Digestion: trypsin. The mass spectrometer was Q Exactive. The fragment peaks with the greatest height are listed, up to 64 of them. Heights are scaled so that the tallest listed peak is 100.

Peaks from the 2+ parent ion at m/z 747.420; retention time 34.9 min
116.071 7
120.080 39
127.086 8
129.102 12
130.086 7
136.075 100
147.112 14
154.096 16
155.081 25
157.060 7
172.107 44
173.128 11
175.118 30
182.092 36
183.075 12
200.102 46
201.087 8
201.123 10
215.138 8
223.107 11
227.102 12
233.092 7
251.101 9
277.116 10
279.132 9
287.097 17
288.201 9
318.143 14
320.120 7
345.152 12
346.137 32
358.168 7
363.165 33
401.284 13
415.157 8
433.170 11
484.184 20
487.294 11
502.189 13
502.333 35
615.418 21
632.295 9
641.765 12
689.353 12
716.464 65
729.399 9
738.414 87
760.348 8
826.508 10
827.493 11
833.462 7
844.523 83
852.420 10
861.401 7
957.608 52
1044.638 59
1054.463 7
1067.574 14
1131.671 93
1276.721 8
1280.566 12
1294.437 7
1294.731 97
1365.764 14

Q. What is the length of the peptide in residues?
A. Residues: 13.

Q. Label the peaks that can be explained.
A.
* 136.075 = immonium Y
* 172.107 = a2
* 173.128 = int. SL-CO
* 175.118 = y1
* 182.092 = b2-H2O
* 183.075 = b2-NH3
* 200.102 = b2
* 201.123 = int. SL
* 215.138 = int. TI
* 223.107 = int. YS-CO
* 233.092 = int. YS-H2O
* 251.101 = int. YS
* 288.201 = y2
* 345.152 = b3-H2O
* 346.137 = b3-NH3
* 363.165 = b3
* 401.284 = y3
* 433.170 = b4-NH3
* 502.333 = y4
* 615.418 = y5
* 632.295 = b6-H2O
* 716.464 = y6
* 738.414 = parent-H2O++
* 826.508 = y7-H2O
* 827.493 = y7-NH3
* 844.523 = y7
* 861.401 = b8-H2O
* 957.608 = y8
* 1044.638 = y9
* 1131.671 = y10
* 1276.721 = y11-H2O
* 1294.731 = y11
* 1365.764 = y12

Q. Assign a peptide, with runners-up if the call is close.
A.
- QAYSSLQTITLLR - near certain

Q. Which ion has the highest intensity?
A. That's immonium Y at m/z 136.075, in other words the immonium ion of tyrosine.

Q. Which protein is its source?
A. Atrial natriuretic peptide receptor 3 (NPR3, A0A8C0YX94), residues 311 to 323.

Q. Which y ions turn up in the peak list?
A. y1, y2, y3, y4, y5, y6, y7, y8, y9, y10, y11 and y12.